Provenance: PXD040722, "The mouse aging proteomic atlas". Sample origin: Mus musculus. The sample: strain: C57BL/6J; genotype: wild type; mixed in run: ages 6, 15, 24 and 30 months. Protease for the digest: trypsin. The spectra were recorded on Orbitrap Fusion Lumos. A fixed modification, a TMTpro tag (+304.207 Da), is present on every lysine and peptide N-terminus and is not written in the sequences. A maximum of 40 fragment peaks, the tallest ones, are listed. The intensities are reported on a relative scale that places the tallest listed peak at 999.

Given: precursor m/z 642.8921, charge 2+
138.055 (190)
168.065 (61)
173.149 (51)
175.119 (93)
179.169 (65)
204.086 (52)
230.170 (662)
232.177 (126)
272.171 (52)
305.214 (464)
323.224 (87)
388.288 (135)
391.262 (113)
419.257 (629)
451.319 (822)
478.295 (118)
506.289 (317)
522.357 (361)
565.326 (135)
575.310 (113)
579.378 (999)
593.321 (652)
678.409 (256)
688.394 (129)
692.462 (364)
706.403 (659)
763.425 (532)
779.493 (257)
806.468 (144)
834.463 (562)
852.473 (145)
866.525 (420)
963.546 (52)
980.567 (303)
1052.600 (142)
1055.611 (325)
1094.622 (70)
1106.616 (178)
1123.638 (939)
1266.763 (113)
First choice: NSSLGAK (confident)
Mods: only the fixed ones; Chemical formula: C43[13C]14H99N11[15N]4O17; Mass error: +0.2 ppm; Cleavages seen: 6 of 6; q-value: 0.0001; Protein match: Guanylate-binding protein 7 (Gbp7, Q91Z40); Species: Mus musculus; Precursor neutral mass: 1283.770 Da; Residues whose order the peaks leave open: none
Ion assignments: 451.319 y1, 522.357 y2, 579.378 y3, 692.462 y4, 779.493 y5, 866.525 y6, 419.257 b1, 506.289 b2, 593.321 b3, 706.403 b4, 763.425 b5, 834.463 b6, 575.310 b3-H2O, 688.394 b4-H2O, 391.262 a1, 478.295 a2, 565.326 a3, 678.409 a4, 806.468 a6, 305.214 tag ion